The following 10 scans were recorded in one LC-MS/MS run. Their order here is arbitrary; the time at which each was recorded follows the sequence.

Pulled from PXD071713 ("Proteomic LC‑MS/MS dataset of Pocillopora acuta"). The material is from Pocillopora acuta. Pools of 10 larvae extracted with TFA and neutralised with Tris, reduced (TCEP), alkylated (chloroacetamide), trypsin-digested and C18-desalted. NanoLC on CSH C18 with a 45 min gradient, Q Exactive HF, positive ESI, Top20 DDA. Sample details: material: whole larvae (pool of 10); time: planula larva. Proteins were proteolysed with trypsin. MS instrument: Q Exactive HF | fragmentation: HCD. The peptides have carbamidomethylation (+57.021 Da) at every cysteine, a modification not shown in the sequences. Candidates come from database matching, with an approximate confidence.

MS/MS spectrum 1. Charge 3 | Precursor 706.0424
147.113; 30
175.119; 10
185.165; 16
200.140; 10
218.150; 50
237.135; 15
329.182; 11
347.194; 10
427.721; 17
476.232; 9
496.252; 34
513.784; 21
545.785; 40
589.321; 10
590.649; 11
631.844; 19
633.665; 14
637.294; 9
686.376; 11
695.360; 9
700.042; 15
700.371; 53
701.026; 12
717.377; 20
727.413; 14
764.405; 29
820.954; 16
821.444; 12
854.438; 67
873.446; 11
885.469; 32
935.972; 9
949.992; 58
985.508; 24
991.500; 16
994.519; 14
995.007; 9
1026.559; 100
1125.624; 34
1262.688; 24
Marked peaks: 147.113 (y1+), 200.140 (y2-H2O+), 218.150 (y2+), 237.135 (int(VH)), 329.182 (y3-H2O+), 347.194 (y3+), 427.721 (y7++), 476.232 (y4+), 496.252 (y8++), 513.784 (b9++), 545.785 (y9++), 589.321 (y5+), 631.844 (b11++), 695.360 (y12++), 700.042 (p-H2O+++), 700.371 (b12++), 717.377 (y6+), 727.413 (b6+), 764.405 (b13++), 820.954 (b14++), 854.438 (y7+), 885.469 (b15++), 949.992 (b16++), 985.508 (b17++), 991.500 (y8+), 1026.559 (b9+), 1125.624 (b10+), 1262.688 (b11+)
Candidate sequences: {"RKLEAELADVHHQLEEAK": "99%"}
Eluted at 23.5 min

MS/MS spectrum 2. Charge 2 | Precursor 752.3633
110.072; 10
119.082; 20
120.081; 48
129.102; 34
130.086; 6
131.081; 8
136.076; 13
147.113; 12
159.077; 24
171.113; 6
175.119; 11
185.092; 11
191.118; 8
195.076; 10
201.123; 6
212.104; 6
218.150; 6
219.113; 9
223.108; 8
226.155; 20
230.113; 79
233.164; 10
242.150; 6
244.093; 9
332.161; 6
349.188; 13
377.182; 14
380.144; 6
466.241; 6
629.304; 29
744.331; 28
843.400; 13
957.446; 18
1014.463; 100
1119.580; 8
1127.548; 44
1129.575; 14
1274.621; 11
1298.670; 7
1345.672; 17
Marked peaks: 120.081 (imm. F), 131.081 (a2+), 136.076 (imm. Y), 159.077 (b2+), 171.113 (int(LG)), 175.119 (y1+), 191.118 (int(AF-CO)), 212.104 (b3-H2O+), 219.113 (int(AF)), 230.113 (b3+), 349.188 (a4+), 377.182 (b4+), 466.241 (y4+), 629.304 (y5+), 744.331 (y6+), 843.400 (y7+), 957.446 (y8+), 1014.463 (y9+), 1127.548 (y10+), 1274.621 (y11+)
Candidate sequences: {"SAAFLGNVDYSGFR": "99%"}
Eluted at 35.4 min

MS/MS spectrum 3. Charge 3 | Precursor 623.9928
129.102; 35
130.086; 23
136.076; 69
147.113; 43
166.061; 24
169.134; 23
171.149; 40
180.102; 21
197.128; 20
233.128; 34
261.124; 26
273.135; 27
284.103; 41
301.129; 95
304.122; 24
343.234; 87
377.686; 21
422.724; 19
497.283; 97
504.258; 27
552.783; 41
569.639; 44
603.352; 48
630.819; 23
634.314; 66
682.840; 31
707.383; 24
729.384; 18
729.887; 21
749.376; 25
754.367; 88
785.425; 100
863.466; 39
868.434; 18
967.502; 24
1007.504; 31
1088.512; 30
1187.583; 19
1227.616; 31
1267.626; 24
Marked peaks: 129.102 (y1-H2O+), 130.086 (y1-NH3+), 136.076 (imm. Y), 147.113 (y1+), 169.134 (int(PV-CO)), 197.128 (int(PV)), 233.128 (int(PY-CO)), 261.124 (int(PY)), 273.135 (a2+), 301.129 (b2+), 343.234 (y3+), 504.258 (b9++), 552.783 (b10++), 569.639 (y15+++), 603.352 (y5+), 634.314 (b11++), 682.840 (b12++), 707.383 (y12++), 785.425 (y14++), 863.466 (y7+), 1007.504 (b9+), 1267.626 (b11+)
Candidate sequences: {"YHGVRPAPEPYPYPVK": "99%"}
Eluted at 22.7 min

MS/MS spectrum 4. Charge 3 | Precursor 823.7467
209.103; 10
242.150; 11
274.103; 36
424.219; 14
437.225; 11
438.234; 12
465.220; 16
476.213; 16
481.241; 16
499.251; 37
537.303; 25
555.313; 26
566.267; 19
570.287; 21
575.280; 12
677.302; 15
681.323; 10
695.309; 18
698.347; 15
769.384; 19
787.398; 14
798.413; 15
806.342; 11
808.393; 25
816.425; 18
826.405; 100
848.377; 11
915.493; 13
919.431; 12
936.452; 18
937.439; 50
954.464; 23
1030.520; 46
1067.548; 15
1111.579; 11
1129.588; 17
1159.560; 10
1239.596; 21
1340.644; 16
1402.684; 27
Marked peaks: 209.103 (int(AH)), 242.150 (int(LQ)), 274.103 (int(TGD)), 424.219 (b5-H2O+), 481.241 (y4-H2O+), 499.251 (y4+), 537.303 (b6-H2O+), 555.313 (b6+), 570.287 (y5+), 681.323 (y6-NH3+), 698.347 (y6+), 769.384 (y7+), 798.413 (b9-H2O+), 808.393 (y8-H2O+), 816.425 (b9+), 826.405 (y8+), 915.493 (b10+), 936.452 (y9-H2O+), 937.439 (y9-NH3+), 954.464 (y9+), 1030.520 (b11+), 1067.548 (y10+), 1111.579 (b12-H2O+), 1129.588 (b12+), 1239.596 (y12+), 1340.644 (y13+), 1402.684 (b15+)
Candidate sequences: {"VGSPTIGGFVDVTGDLQGAQAHTEL": "99%"}
Eluted at 42.5 min

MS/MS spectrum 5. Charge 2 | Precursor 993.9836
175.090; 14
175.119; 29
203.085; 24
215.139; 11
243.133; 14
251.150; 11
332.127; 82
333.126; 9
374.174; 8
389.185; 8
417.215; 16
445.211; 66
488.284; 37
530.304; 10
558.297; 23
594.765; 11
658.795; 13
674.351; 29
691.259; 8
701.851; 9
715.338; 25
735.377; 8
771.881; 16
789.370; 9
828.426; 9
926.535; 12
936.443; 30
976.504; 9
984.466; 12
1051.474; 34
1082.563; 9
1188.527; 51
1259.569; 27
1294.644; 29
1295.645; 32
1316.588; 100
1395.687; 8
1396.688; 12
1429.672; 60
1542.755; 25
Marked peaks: 175.090 (a2+), 175.119 (y1+), 203.085 (b2+), 215.139 (int(EI-CO)), 243.133 (int(EI)), 332.127 (b3+), 374.174 (int(MEI)), 417.215 (a4+), 445.211 (b4+), 488.284 (y4+), 530.304 (a5+), 558.297 (b5+), 594.765 (y10++), 658.795 (y12++), 674.351 (y6+), 715.338 (y13++), 771.881 (y14++), 789.370 (y7+), 828.426 (y15++), 936.443 (y8+), 1051.474 (y9+), 1188.527 (y10+), 1259.569 (y11+), 1316.588 (y12+), 1429.672 (y13+), 1542.755 (y14+)
Candidate sequences: {"AMEIILGAHDFDADLAER": "99%"}
Eluted at 38.0 min

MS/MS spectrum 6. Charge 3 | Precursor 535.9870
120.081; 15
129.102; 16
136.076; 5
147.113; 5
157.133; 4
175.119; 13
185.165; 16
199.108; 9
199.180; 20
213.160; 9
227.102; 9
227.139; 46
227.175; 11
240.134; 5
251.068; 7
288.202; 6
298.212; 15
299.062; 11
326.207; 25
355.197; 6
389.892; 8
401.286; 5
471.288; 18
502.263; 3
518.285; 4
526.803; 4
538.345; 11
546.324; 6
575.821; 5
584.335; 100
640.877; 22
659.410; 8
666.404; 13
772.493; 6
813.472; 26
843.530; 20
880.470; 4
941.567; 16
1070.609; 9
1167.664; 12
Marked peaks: 120.081 (imm. F), 175.119 (y1+), 185.165 (int(LV-CO)), 199.108 (int(PE-CO)), 213.160 (int(LV)), 227.102 (int(PE)), 227.139 (b2+), 288.202 (y2+), 298.212 (a3+), 326.207 (b3+), 355.197 (int(PEK)), 401.286 (y3+), 471.288 (y7++), 502.263 (int(PEKF)), 526.803 (y8-H2O++), 538.345 (y4+), 575.821 (y9-NH3++), 584.335 (y9++), 640.877 (y10++), 666.404 (y5+), 813.472 (y6+), 941.567 (y7+), 1070.609 (y8+), 1167.664 (y9+)
Candidate sequences: {"[Acetyl]-ALVIPEKFQHILR": "99%"}
Probably mixed in: LLALLSQALK, charge 2, m/z 535.35; its peaks: 147.113 (y1+), 227.175 (b2+), 546.324 (y5+), 659.410 (y6+), 772.493 (y7+), 843.530 (y8+)
Eluted at 41.8 min

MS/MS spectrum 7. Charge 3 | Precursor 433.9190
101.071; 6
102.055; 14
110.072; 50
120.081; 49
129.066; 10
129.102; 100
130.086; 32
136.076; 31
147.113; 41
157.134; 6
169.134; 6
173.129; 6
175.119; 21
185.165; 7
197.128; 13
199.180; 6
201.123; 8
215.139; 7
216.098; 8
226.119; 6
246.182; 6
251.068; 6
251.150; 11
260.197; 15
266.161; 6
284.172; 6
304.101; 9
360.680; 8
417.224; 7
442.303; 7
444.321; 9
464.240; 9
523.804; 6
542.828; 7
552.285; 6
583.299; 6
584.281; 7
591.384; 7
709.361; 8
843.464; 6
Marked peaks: 110.072 (imm. H), 120.081 (imm. F), 129.102 (y1-H2O+), 130.086 (y1-NH3+), 147.113 (y1+), 216.098 (b2+), 260.197 (y2+), 444.321 (y4+), 464.240 (b8++), 542.828 (y9++), 591.384 (y5+), 709.361 (b6+), 843.464 (y7+)
Candidate sequences: {"TNKLDHFAIIK": "99%"}
Eluted at 25.3 min

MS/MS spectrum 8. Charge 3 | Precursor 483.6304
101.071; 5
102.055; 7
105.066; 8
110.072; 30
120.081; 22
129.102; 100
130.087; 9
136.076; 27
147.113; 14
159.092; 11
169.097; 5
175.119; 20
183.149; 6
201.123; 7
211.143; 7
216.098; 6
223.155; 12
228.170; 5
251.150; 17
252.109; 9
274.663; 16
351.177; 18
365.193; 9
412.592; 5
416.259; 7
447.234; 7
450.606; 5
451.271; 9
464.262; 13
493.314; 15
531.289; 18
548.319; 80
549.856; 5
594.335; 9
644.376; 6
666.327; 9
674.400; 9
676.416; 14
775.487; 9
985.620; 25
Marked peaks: 110.072 (imm. H), 136.076 (imm. Y), 175.119 (y1+), 183.149 (int(LP-CO)), 211.143 (int(LP)), 223.155 (int(HL-CO)), 228.170 (int(VK)), 251.150 (int(HL)), 252.109 (int(NH)), 274.663 (y4++), 351.177 (b3+), 365.193 (int(NHL)), 412.592 (y10+++), 447.234 (b4-NH3+), 450.606 (y11+++), 451.271 (y3+), 464.262 (b4+), 493.314 (y8++), 531.289 (y4-NH3+), 548.319 (y4+), 549.856 (y9++), 674.400 (b6+), 676.416 (y5+), 775.487 (y6+), 985.620 (y8+)
Candidate sequences: {"VNHLPLVKPYLR": "99%"}
Eluted at 26.8 min

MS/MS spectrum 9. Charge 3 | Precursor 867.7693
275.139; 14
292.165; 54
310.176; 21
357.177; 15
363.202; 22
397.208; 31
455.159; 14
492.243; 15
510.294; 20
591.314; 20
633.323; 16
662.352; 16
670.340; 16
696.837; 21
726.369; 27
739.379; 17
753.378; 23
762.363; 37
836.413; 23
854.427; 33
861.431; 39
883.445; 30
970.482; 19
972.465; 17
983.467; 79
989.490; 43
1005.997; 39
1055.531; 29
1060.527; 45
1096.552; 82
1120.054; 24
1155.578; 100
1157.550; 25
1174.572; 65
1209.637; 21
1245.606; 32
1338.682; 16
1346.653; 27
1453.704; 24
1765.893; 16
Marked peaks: 275.139 (b2-NH3+), 292.165 (b2+), 310.176 (y2+), 363.202 (b3+), 397.208 (y3+), 492.243 (b4+), 510.294 (y4+), 591.314 (b5+), 662.352 (b6+), 670.340 (int(PSKDEI)), 696.837 (b13++), 726.369 (y6+), 753.378 (b14++), 836.413 (b8+), 854.427 (y7+), 883.445 (y15++), 970.482 (y17++), 983.467 (y8+), 1005.997 (y18++), 1055.531 (y19++), 1096.552 (y9+), 1120.054 (y20++), 1155.578 (y21++), 1209.637 (y10+), 1245.606 (b12-H2O+), 1338.682 (y11+), 1453.704 (y12+), 1765.893 (y15+)
Candidate sequences: {"YKAEVASSPSKDEIIEQSELSYK": "99%"}
Probably mixed in: EMETANAQVEELESR, charge 2, m/z 868.39; its peaks: 633.323 (y5+), 762.363 (y6+), 861.431 (y7+), 989.490 (y8+), 1060.527 (y9+), 1174.572 (y10+), 1346.653 (y12+)
Eluted at 25.7 min

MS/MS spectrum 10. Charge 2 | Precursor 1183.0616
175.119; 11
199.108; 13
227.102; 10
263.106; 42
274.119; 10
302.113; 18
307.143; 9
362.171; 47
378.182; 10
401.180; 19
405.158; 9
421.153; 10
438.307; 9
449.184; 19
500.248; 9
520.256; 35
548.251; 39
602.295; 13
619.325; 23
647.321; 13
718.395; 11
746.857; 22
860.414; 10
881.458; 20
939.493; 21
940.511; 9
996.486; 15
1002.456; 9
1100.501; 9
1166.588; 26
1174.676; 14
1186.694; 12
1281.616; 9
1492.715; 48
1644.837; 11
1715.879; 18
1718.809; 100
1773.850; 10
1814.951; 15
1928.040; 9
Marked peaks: 199.108 (int(PE-CO)), 227.102 (int(PE)), 274.119 (int(DW-CO)), 302.113 (int(DW)), 307.143 (y2+), 362.171 (b3+), 378.182 (y3+), 401.180 (int(DWV)), 449.184 (int(FDW)), 520.256 (a4+), 548.251 (b4+), 602.295 (y5-NH3+), 619.325 (y5+), 647.321 (b5+), 718.395 (y6+), 746.857 (y13++), 881.458 (y7+), 996.486 (y8+), 1166.588 (y10+), 1281.616 (y11+), 1492.715 (y13+), 1718.809 (y15+)
Candidate sequences: {"VFDWVPEPNDGLDYVQLACK": "99%"}
Eluted at 45.2 min